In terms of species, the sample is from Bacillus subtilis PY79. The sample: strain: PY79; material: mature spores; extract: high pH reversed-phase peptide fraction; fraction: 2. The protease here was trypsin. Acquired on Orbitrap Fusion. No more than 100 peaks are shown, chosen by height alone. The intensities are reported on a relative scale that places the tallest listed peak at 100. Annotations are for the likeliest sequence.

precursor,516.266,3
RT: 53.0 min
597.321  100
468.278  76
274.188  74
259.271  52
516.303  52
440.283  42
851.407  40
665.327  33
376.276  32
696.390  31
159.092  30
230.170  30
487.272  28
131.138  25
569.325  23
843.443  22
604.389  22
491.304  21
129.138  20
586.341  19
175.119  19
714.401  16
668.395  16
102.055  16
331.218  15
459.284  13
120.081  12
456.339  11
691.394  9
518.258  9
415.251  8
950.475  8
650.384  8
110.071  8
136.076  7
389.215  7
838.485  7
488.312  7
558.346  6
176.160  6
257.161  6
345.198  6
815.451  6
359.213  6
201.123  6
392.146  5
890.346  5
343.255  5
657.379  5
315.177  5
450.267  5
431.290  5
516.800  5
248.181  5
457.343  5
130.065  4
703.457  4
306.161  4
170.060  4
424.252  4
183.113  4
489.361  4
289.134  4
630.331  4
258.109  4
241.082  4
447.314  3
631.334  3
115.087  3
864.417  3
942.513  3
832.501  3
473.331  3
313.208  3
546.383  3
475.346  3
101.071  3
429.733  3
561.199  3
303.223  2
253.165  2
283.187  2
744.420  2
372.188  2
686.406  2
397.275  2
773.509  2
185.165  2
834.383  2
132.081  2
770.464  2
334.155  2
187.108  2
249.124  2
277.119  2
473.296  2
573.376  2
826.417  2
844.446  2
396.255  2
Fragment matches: 175.119 is y1 +R, 274.188 is y2 +V, 389.215 is y3 +D, 518.258 is y4 +E, 665.327 is y5 +F, 851.407 is y6 +W, 950.475 is y7 +V, 331.218 is b1 +[+229.1629]-T, 468.278 is b2 +H, 597.321 is b3 +E, 696.390 is b4 +V, 257.161 is y2-NH3, 372.188 is y3-NH3, 834.383 is y6-NH3, 450.267 is b2-H2O, 303.223 is a1, 440.283 is a2, 569.325 is a3, 668.395 is a4, 249.124 is int(FE-CO), 277.119 is int(FE), 306.161 is int(WF-CO), 334.155 is int(WF), 392.146 is int(FED), 102.055 is E immonium, 110.071 is H immonium, 120.081 is F immonium, 159.092 is W immonium, 230.170 is tag ion, 129.138 is reporter, 131.138 is reporter
Peptide candidates: {"[+229.1629]-THEVWFEDVR": "almost certain"}
Formula: C68[13C]4H104N17[15N]O20; Calculated mass: 1545.7779 Da; Share of listed intensity explained: 56%; Protein match: Putative sporulation-specific glycosylase YdhD (ydhD, O05495); Neutral mass: 1545.776 Da
Another precursor seems to contribute: [+229.1629]-EQVQEVLDK[+229.1629] [z=3] - 376.276 is y1, 487.272 is b2, 491.304 is y2, 586.341 is b3, 604.389 is y3, 703.457 is y4, 714.401 is b4, 832.501 is y5, 843.443 is b5, 942.513 is b6